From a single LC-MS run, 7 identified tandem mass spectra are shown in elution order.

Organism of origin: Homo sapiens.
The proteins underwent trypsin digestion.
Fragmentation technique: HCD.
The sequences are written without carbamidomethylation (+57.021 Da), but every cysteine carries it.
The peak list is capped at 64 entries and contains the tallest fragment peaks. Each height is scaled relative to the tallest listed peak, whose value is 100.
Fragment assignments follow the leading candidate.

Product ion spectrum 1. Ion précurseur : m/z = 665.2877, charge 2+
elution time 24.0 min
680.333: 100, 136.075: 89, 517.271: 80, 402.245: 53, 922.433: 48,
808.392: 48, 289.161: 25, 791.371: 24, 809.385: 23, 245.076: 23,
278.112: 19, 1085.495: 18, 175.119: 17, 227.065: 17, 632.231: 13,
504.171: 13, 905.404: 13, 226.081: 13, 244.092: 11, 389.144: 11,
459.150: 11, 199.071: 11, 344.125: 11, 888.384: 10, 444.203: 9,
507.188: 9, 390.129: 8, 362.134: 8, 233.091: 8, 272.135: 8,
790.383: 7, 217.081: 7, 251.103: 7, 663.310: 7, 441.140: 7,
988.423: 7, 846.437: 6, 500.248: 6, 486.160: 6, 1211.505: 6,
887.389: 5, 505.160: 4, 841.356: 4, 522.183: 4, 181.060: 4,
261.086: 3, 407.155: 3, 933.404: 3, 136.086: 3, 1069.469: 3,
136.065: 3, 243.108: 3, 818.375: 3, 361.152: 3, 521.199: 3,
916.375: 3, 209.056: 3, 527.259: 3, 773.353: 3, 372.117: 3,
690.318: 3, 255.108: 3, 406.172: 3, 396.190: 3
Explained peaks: immonium Y at 136.075 | y1 at 175.119 | a2 at 217.081 | b2-H2O at 227.065 | internal NQ at 243.108 | b2 at 245.076 | y2-NH3 at 272.135 | internal YN at 278.112 | y2 at 289.161 | b3-H2O at 390.129 | y6-NH3^2 at 396.190 | y3 at 402.245 | internal YNQ at 406.172 | internal QYD at 407.155 | y4-NH3 at 500.248 | b4-H2O at 504.171 | b4-NH3 at 505.160 | y4 at 517.271 | internal N[+0.9840]YNQ at 521.199 | b4 at 522.183 | b5-H2O at 632.231 | y5-NH3 at 663.310 | y5 at 680.333 | y6-H2O at 790.383 | y6-NH3 at 791.371 | y6 at 808.392 | y7-NH3 at 905.404 | y7 at 922.433 | y8 at 1085.495
Proposed sequence: EN[+0.9840]YNQYDLNR
Conf.: 0.95
Calculated mass: 1328.5633 Da; From protein: Carboxypeptidase M (CPM, P14384); Location: 145-154; Precursor neutral mass: 1328.561 Da

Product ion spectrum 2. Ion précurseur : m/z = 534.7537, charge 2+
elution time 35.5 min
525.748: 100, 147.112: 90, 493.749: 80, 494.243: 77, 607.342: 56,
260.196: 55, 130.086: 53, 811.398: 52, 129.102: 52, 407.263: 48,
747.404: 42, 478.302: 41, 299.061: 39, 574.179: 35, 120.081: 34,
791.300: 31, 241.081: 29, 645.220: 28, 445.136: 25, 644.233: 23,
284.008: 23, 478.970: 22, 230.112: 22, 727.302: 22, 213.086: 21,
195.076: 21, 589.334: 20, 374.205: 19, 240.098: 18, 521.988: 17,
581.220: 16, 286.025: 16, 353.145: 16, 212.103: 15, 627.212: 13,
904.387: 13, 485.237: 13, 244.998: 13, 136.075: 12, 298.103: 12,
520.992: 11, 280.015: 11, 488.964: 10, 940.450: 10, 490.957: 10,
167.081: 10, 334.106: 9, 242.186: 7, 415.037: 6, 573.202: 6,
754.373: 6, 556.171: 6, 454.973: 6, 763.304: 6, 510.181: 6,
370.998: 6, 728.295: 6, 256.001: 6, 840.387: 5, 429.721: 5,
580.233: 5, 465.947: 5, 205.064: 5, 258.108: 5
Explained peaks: immonium F at 120.081 | y1-H2O at 129.102 | y1-NH3 at 130.086 | y1 at 147.112 | internal GM[+15.9949] at 205.064 | a2 at 230.112 | b2-H2O at 240.098 | b2-NH3 at 241.081 | y2-H2O at 242.186 | b2 at 258.108 | y2 at 260.196 | b3-NH3 at 298.103 | internal EGM[+15.9949] at 334.106 | y3 at 407.263 | b4-NH3 at 445.136 | y4 at 478.302 | p-H2O^2 at 525.748 | b5-NH3 at 574.179 | y5-H2O at 589.334 | y5 at 607.342 | b6-H2O at 644.233 | b6-NH3 at 645.220 | y7-CH4SO at 747.404 | y6 at 754.373 | b7-H2O at 791.300 | y7 at 811.398 | b8-H2O at 904.387 | y8 at 940.450
Proposed sequence: QEGM[+15.9949]EAFLK
Conf.: 0.99
Calculated mass: 1067.4957 Da; From protein: Carboxypeptidase M (CPM, P14384); Location: 25-33; Precursor neutral mass: 1067.493 Da

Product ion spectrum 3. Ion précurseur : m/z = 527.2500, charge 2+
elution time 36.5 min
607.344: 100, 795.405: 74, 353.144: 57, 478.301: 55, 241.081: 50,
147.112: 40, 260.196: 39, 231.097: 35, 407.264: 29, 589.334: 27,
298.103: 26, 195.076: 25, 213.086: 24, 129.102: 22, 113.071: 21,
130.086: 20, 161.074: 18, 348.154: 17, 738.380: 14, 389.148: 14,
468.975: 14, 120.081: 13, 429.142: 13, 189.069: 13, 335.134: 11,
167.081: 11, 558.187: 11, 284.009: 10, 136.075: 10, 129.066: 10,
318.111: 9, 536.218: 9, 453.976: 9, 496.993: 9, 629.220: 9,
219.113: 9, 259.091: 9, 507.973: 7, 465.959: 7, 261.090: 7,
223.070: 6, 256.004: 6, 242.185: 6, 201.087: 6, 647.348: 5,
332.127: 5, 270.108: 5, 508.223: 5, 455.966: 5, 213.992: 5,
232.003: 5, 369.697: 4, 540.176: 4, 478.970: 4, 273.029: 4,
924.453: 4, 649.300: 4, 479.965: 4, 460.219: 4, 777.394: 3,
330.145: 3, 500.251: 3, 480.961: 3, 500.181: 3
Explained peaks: immonium F at 120.081 | y1-H2O at 129.102 | y1-NH3 at 130.086 | y1 at 147.112 | internal GM-CO at 161.074 | internal GM at 189.069 | internal EA at 201.087 | internal AF at 219.113 | a2 at 231.097 | b2-H2O at 241.081 | y2-H2O at 242.185 | b2 at 259.091 | y2 at 260.196 | internal ME at 261.090 | b3-H2O at 298.103 | internal EGM at 318.111 | internal EAF-H2O at 330.145 | internal MEA at 332.127 | internal EAF at 348.154 | y6^2 at 369.697 | internal GMEA at 389.148 | y3 at 407.264 | b4-H2O at 429.142 | y4 at 478.301 | b5-H2O at 558.187 | y5-H2O at 589.334 | y5 at 607.344 | b6-H2O at 629.220 | y6 at 738.380 | y7-H2O at 777.394 | y7 at 795.405 | y8 at 924.453
Proposed sequence: Q[+0.9840]EGMEAFLK
Conf.: 0.99
Calculated mass: 1052.4848 Da; From protein: Carboxypeptidase M (CPM, P14384); Location: 25-33; Precursor neutral mass: 1052.485 Da

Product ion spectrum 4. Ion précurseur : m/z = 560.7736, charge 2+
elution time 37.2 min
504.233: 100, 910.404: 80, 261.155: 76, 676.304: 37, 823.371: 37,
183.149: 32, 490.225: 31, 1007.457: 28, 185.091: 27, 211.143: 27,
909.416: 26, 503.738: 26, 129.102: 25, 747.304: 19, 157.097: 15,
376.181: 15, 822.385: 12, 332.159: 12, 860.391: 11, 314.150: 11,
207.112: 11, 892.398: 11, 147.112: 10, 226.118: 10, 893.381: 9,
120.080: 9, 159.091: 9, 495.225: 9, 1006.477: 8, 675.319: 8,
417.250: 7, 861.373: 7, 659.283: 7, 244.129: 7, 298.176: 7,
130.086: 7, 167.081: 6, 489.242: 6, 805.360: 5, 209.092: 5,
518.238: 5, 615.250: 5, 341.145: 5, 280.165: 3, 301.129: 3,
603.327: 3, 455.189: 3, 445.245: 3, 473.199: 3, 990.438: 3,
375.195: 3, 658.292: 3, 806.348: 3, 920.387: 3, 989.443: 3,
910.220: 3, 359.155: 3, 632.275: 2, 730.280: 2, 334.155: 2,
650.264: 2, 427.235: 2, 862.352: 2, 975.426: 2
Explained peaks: immonium F at 120.080 | y1-H2O at 129.102 | y1-NH3 at 130.086 | y1 at 147.112 | internal PS-CO at 157.097 | immonium W at 159.091 | internal PS-H2O at 167.081 | a2 at 183.149 | internal PS at 185.091 | b2 at 211.143 | y2-NH3 at 244.129 | y2 at 261.155 | b3-H2O at 280.165 | b3 at 298.176 | internal WN at 301.129 | internal PSF-H2O at 314.150 | internal PSF at 332.159 | internal FW at 334.155 | y3-NH3 at 359.155 | y3 at 376.181 | a4 at 417.250 | b4-H2O at 427.235 | b4 at 445.245 | y4-NH3 at 473.199 | y4 at 490.225 | y8-H2O^2 at 495.225 | y8^2 at 504.233 | internal PSFW at 518.238 | y5-NH3 at 659.283 | y5 at 676.304 | internal PSFWNN[+0.9840] at 747.304 | y6-NH3 at 806.348 | y6 at 823.371 | b7 at 860.391 | y7-H2O at 892.398 | y7-NH3 at 893.381 | y7 at 910.404 | y8-H2O at 989.443 | y8-NH3 at 990.438 | y8 at 1007.457
Proposed sequence: LPSFWNN[+0.9840]NK
Conf.: 0.98
Calculated mass: 1119.5349 Da; From protein: Carboxypeptidase M (CPM, P14384); Location: 293-301; Precursor neutral mass: 1119.533 Da

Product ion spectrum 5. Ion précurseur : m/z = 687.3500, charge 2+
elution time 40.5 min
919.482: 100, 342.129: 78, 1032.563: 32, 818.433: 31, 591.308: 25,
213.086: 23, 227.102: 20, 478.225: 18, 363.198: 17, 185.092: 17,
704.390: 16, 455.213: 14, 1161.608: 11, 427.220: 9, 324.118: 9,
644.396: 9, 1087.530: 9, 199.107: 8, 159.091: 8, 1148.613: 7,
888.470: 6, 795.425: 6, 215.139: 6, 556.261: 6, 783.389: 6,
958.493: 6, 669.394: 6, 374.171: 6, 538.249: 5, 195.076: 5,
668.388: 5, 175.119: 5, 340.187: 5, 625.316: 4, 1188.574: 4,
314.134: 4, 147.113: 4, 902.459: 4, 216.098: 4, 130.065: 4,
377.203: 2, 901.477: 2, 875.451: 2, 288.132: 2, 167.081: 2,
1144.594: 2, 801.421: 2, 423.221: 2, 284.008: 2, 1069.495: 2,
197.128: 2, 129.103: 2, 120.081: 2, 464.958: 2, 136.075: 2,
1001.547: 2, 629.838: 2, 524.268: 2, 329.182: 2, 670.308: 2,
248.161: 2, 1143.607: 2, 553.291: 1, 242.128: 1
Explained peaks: y1 at 175.119 | a2 at 185.092 | b2-H2O at 195.076 | internal IT-H2O at 197.128 | internal PE-CO at 199.107 | b2 at 213.086 | internal IT at 215.139 | internal TN at 216.098 | internal PE at 227.102 | a3 at 314.134 | b3-H2O at 324.118 | internal ITN at 329.182 | internal PEI at 340.187 | b3 at 342.129 | y3 at 363.198 | a4 at 427.220 | b4 at 455.213 | y4 at 478.225 | b5-H2O at 538.249 | b5 at 556.261 | y5 at 591.308 | y11^2 at 629.838 | b6 at 670.308 | y6 at 704.390 | b7 at 783.389 | y7 at 818.433 | y8-H2O at 901.477 | y8-NH3 at 902.459 | y8 at 919.482 | y9 at 1032.563 | y10-H2O at 1143.607 | y10 at 1161.608
Proposed sequence: DPEITNLIN[+0.9840]STR
Conf.: 0.99
Calculated mass: 1372.6834 Da; From protein: Carboxypeptidase M (CPM, P14384); Location: 107-118; Precursor neutral mass: 1372.685 Da

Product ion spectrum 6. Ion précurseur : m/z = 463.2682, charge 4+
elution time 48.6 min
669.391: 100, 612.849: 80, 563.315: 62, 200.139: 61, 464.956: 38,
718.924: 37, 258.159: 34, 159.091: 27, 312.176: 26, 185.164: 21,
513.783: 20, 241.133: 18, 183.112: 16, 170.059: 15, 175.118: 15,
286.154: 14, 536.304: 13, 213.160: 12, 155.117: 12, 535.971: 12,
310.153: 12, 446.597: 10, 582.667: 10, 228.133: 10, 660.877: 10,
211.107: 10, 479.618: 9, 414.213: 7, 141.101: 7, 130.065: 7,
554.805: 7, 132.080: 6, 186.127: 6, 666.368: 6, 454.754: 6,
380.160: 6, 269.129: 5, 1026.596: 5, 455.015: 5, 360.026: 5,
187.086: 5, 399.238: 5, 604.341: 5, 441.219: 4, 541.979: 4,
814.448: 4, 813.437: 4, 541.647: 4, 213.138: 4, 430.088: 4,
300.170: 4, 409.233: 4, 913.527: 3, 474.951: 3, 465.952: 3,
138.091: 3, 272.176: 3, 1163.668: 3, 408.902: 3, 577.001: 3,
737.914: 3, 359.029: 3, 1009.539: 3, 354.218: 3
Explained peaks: immonium W at 159.091 | y1 at 175.118 | internal VL-CO at 185.164 | a2 at 200.139 | b2-NH3 at 211.107 | internal VL at 213.160 | b2 at 228.133 | internal WV-CO at 258.159 | internal LW-CO at 272.176 | internal WV at 286.154 | internal LW at 300.170 | y2 at 312.176 | internal LWV at 399.238 | y10^3 at 408.902 | y10^3 13C at 409.233 | b3 at 414.213 | y3 at 441.219 | y11^3 at 446.597 | y12^3 at 479.618 | y8^2 at 513.783 | y13^3 at 541.647 | y13^3 13C at 541.979 | y9-NH3^2 at 554.805 | y9^2 at 563.315 | y10-NH3^2 at 604.341 | y10^2 at 612.849 | y11-NH3^2 at 660.877 | y5 at 666.368 | y11^2 at 669.391 | y12^2 at 718.924 | y6 at 813.437 | y8-NH3 at 1009.539
Proposed sequence: NLWVLVVGRFPKEHR
Conf.: 0.99
Calculated mass: 1849.0475 Da; From protein: Carboxypeptidase M (CPM, P14384); Location: 56-70; Precursor neutral mass: 1849.044 Da

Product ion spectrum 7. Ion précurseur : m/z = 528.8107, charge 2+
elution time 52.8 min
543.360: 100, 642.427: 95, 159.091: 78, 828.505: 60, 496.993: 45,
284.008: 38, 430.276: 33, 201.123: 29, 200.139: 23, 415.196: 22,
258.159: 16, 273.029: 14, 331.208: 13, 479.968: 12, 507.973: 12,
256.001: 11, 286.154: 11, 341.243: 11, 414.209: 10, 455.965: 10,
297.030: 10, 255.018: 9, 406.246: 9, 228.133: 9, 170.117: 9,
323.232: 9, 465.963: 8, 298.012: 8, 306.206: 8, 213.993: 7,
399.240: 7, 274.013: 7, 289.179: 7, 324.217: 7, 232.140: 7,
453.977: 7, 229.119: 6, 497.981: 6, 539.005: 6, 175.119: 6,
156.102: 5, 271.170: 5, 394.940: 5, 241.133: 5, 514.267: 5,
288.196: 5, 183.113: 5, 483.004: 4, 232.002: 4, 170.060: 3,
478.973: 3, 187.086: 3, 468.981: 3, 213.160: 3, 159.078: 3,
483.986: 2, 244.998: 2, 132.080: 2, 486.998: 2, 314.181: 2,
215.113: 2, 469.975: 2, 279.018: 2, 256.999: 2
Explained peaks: immonium W at 159.091 | y1 at 175.119 | a2 at 201.123 | internal VL at 213.160 | y2-NH3 at 215.113 | b2 at 229.119 | y2 at 232.140 | internal WV-CO at 258.159 | internal WV at 286.154 | y3-NH3 at 314.181 | y3 at 331.208 | internal LWV at 399.240 | y7-NH3^2 at 406.246 | b3 at 415.196 | y4 at 430.276 | b4 at 514.267 | y5 at 543.360 | y6 at 642.427 | y7 at 828.505
Proposed sequence: N[+0.9840]LWVLVVGR
Conf.: 0.99
Calculated mass: 1055.6128 Da; From protein: Carboxypeptidase M (CPM, P14384); Location: 56-64; Precursor neutral mass: 1055.607 Da